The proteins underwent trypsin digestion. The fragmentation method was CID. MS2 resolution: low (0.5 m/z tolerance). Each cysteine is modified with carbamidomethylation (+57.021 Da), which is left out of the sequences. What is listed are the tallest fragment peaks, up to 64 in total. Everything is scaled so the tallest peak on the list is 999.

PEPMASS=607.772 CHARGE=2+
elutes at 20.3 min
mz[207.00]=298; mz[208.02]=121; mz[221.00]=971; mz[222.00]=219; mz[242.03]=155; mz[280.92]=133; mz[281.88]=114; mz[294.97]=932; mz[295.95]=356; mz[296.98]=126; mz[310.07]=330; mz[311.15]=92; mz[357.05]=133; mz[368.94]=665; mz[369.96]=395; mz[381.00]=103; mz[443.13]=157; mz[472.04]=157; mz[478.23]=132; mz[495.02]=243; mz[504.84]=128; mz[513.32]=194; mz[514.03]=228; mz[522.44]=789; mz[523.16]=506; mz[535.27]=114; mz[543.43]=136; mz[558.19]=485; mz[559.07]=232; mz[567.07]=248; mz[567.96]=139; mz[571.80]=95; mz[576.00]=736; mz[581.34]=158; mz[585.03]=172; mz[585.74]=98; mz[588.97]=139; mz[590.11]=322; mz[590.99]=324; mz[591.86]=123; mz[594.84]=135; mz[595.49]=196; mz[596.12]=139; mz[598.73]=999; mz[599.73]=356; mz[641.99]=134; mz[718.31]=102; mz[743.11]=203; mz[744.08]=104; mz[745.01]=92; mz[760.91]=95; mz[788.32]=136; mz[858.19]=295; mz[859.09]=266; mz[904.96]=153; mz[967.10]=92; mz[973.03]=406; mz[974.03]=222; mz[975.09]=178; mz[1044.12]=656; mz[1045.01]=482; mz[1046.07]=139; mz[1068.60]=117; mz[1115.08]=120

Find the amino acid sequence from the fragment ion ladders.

Neutral mass 1213.529 Da (precursor m/z 607.772, 2+).

y series, reading in from the C-terminus, initial value water plus a proton (19.018):
y2 310.07: +291.05 = maybe C(+57.02) + M, or K/Q + Y; order not shown
y3 381.00: +70.93 = A
y4 495.02: +114.02 = N
y5 641.99: +146.97 = maybe F, or M(+15.99)
y6 743.11: +101.12 = T
y7 858.19: +115.08 = D
y8 973.03: +114.84 = D
y9 1044.12: +71.09 = A
y10 1115.08: +70.96 = A
From the final y ion to the full peptide (MH+): 99.46 = V

Take a proton (1.007) as the start and read the b series from the N-terminus:
b 242.03: +241.02 = maybe K/Q + L/I; order not shown
b 357.05: +115.02 = D
b 472.04: +114.99 = D

Combined: VAADDT[gap 146.97]NA[gap 291.05]. These steps give only the mass of each gap.

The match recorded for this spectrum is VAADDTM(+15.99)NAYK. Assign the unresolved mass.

Gap 146.97 -> M(+15.99) (147.035)
Gap 291.05 -> YK (291.158)
Peptide mass: 1213.529 Da (calculated).

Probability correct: 99%
Peaks accounted for: 310.07: y2; 381.00: y3; 495.02: y4; 641.99: y5; 743.11: y6; 858.19: y7; 973.03: y8; 1044.12: y9; 522.44: y9^2; 1115.08: y10; 558.19: y10^2; 242.03: b3; 357.05: b4; 472.04: b5; 598.73: p-H2O^2; 744.08: y6+i; 974.03: y8+i; 1045.01: y9+i